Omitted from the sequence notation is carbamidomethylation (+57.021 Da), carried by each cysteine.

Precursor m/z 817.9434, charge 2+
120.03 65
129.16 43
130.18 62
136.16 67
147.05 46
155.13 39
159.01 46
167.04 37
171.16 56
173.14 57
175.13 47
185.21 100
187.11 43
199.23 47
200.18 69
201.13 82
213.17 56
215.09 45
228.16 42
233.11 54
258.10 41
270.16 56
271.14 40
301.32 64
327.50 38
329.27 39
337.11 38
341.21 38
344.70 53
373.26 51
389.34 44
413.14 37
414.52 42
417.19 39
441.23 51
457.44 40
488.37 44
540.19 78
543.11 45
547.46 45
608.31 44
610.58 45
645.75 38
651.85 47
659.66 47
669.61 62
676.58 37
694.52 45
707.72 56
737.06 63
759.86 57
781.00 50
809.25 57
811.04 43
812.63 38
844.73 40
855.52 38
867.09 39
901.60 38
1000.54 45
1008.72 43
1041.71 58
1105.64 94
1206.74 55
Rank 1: IVGFIGM[+15.9949]DNEGLILK [confident]
Modified residues: oxidation on M7
Molecular formula: C74H123N17O22S
Calculated monoisotopic mass: 1633.8749 Da
Share of listed intensity explained: 19%
Bond coverage: 7 of 14
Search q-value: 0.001
Order not fixed by the main ion series: I1-V2, G6-M7, D8-L12
Peak labels: [(120.03, "imm. F"), (147.05, "y1"), (185.21, "a2"), (213.17, "b2"), (270.16, "b3"), (373.26, "y3"), (417.19, "b4"), (809.25, "p-H2O²⁺"), (901.60, "y8"), (1105.64, "y10")]

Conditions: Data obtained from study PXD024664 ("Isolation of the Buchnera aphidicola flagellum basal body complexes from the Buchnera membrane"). Sample species: Buchnera aphidicola str. APS (Acyrthosiphon pisum). Sample details: strain: APS (symbiont of Acyrthosiphon pisum); material: Buchnera cells isolated from pea aphids; host: Acyrthosiphon pisum line LSR1, 4th instar. Peptides were generated by digestion with trypsin. The mass spectrometer used for acquisition was Orbitrap Fusion. Low-resolution MS/MS; allow 0.5 m/z on fragment masses.